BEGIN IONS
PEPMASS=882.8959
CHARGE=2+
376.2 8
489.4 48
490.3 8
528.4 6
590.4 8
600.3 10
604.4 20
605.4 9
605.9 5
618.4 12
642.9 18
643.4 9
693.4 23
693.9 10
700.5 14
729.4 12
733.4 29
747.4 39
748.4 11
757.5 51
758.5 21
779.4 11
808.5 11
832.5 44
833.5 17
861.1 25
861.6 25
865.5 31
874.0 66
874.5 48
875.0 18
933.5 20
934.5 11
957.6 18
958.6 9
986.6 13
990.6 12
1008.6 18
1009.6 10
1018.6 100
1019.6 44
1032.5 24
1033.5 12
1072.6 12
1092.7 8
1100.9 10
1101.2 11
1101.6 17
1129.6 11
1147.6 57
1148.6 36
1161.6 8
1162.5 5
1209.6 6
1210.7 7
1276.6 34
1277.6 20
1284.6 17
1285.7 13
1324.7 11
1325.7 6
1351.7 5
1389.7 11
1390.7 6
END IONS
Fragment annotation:
m/z 376.2: y_4
m/z 489.4: y_5 +L
m/z 604.4: y_6 +D
m/z 733.4: y_7 +E
m/z 832.5: y_8 +V
m/z 1018.6: y_9 +W
m/z 1147.6: y_10 +E
m/z 1284.6: y_11 +H
m/z 642.9: y_11 2+
m/z 693.4: y_12 2+ +T
m/z 618.4: b_5
m/z 747.4: b_6 +E
m/z 933.5: b_7 +W
m/z 1032.5: b_8 +V
m/z 1161.6: b_9 +E
m/z 1276.6: b_10 +D
m/z 1389.7: b_11 +L
m/z 1129.6: y_10-H2O
m/z 600.3: b_5-H2O
m/z 729.4: b_6-H2O
m/z 590.4: a_5
m/z 874.0: p-H2O 2+
m/z 490.3: y_5 13C
m/z 605.4: y_6 13C
m/z 748.4: b_6 13C
m/z 833.5: y_8 13C
m/z 934.5: b_7 13C
m/z 1019.6: y_9 13C
m/z 1033.5: b_8 13C
m/z 1148.6: y_10 13C
m/z 1162.5: b_9 13C
m/z 1277.6: b_10 13C
m/z 1285.7: y_11 13C
m/z 1390.7: b_11 13C
First choice: YSETHEWVEDLGSGR
Probability correct: 99%
Elemental formula: C76H109N21O28
Calculated mass: 1763.7751 Da
Precursor error: +1.2 ppm
Cleavages seen: 9 of 14
Protein: Glycine cleavage system H protein (gcvH, A0A1E7YV92)
Position in protein: 10-24
Protein's organism: Acidithiobacillus caldus
Observed mass: 1763.777 Da
Residues whose order the peaks leave open: Y1-E3, G12-R15

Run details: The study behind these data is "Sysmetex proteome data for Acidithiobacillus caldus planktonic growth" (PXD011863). Source species: Acidithiobacillus caldus. The sample: material: planktonic cells. Enzymatic digestion was performed using trypsin. Mass spectrometer: LTQ Orbitrap Elite. Expect fragment mass errors of up to 0.5 m/z.